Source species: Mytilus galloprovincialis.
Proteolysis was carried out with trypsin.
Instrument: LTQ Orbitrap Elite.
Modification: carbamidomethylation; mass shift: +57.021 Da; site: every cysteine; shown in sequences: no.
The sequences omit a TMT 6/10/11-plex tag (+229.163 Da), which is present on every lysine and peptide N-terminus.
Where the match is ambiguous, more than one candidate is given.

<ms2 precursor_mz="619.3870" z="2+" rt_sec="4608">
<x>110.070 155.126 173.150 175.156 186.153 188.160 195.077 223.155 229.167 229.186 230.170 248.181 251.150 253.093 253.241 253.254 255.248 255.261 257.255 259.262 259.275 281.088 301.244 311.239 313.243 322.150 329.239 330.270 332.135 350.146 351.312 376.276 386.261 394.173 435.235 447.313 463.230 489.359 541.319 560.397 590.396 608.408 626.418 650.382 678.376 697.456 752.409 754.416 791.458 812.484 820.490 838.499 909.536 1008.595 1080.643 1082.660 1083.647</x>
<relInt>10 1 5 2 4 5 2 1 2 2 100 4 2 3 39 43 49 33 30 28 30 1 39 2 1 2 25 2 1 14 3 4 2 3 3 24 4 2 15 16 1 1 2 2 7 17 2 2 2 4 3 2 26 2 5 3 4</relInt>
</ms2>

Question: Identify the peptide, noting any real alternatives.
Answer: VPDHLKA
Confidence: 0.95

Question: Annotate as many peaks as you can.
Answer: imm H = 110.070; whole tag = 230.170; a1 = 301.244; b1 = 329.239; int. PDH = 350.146; y2 = 447.313; int. PDHL = 463.230; b3 = 541.319; y3 = 560.397; int. HLK = 608.408; a4 = 650.382; b4 = 678.376; y4 = 697.456; b5 = 791.458; y5 = 812.484; int. PDHLK = 820.490; y6 = 909.536

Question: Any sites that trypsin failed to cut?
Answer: Missed cleavage count: 1; located after K6.